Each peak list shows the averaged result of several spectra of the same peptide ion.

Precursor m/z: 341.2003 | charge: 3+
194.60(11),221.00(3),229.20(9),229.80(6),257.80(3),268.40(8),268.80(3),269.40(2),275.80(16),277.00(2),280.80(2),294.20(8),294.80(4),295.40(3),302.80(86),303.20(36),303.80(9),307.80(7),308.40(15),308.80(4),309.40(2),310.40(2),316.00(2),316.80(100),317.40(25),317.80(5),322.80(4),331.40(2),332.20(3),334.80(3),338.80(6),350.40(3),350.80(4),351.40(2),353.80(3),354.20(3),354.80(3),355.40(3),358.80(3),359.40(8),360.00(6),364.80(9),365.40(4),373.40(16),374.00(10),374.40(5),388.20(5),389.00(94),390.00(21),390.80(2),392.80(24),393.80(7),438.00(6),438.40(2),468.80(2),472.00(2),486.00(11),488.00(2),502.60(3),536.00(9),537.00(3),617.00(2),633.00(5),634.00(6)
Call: KPLM(ox)FLTR, probability 65%
Marked peaks: y2 275.80 | y3 389.00 | y4 536.00 | y4(2+) 268.40 | b4 486.00 | b5 633.00 | b5(2+) 316.80 | b6(2+) 373.40 | y3 iso1 390.00 | y4 iso1 537.00

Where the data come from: The biological material was derived from Danio rerio. Spectra were acquired by CID fragmentation. Expect fragment mass errors of up to 0.5 m/z.